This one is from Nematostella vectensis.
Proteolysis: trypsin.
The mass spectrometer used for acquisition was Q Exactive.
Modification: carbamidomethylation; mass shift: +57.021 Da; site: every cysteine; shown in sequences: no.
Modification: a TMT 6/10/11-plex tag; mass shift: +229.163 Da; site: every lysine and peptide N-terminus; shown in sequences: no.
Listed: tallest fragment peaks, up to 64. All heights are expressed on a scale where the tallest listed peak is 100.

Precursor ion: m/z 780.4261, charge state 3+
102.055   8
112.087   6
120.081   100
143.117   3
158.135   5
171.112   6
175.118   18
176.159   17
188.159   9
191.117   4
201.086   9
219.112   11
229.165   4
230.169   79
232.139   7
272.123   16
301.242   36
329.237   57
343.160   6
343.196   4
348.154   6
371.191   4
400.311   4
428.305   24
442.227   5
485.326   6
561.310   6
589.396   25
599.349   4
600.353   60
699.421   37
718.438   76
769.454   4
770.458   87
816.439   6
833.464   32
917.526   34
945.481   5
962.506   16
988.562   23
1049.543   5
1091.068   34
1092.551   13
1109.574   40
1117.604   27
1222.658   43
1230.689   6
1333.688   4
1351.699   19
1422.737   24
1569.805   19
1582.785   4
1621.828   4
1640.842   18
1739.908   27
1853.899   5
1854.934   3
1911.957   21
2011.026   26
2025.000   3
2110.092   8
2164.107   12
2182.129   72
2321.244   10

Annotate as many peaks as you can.
y1	175.12
y2	232.14
y3	589.40
y4	718.44
y5	833.46
y6	962.51
y7	1109.57
y8	1222.66
y9	1351.70
y10	1422.74
y11	1569.81
y12	1640.84
y13	1739.91
y14	1854.93
y15	1911.96
y16	2011.03
b1	329.24
b2	428.31
b3	485.33
b4	600.35
b5	699.42
b6	770.46
b7	917.53
b8	988.56
b9	1117.60
b10	1230.69
b13	1621.83
y5-NH3	816.44
y6-NH3	945.48
y7-NH3	1092.55
y9-H2O	1333.69
a1	301.24
a2	400.31
internal VA-CO	143.12
internal VA	171.11
internal AF-CO	191.12
internal AE	201.09
internal AF	219.11
internal VGD	272.12
internal GDVA	343.16
internal FAE	348.15
internal VGDV	371.19
imm. E	102.06
imm. R-NH3	112.09
imm. F	120.08
whole tag	230.17

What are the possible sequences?
1. VVGDVAFAEIFEDEKGR, 99%

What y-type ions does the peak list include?
y1, y2, y3, y4, y5, y6, y7, y8, y9, y10, y11, y12, y13, y14, y15 and y16.